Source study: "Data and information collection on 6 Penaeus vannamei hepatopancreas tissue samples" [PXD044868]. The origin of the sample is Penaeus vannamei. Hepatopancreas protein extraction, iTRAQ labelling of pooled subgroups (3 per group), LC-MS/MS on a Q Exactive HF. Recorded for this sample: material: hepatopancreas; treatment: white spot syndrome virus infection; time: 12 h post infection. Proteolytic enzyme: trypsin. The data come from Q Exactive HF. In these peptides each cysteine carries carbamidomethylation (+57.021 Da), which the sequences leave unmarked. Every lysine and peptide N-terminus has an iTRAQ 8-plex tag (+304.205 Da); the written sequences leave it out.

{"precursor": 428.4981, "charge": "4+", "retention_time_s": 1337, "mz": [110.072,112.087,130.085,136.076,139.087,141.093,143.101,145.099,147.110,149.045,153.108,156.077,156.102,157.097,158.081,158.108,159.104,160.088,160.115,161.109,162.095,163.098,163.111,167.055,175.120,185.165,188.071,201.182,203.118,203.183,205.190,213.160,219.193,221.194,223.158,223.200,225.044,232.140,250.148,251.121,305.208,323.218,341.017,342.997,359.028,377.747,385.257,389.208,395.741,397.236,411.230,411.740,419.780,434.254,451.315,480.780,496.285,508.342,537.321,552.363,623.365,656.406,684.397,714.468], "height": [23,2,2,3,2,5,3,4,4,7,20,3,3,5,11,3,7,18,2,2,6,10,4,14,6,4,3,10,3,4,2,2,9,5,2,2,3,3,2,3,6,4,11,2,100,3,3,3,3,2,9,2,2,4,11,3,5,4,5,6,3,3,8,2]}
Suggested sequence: ELHHIGPDGK (99%)
Mass error: -2.4 ppm | Cleavages seen: 7 of 9 | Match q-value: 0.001 | Protein's organism: Penaeus vannamei | Precursor neutral mass: 1709.963 Da
Fragment ions:
- imm. H, 110.072
- y1, 451.315
- b4^2+, 411.230
- b3, 684.397
- b6^2+, 496.285
- y2, 508.342
- b1, 434.254
- y3, 623.365
- a3, 656.406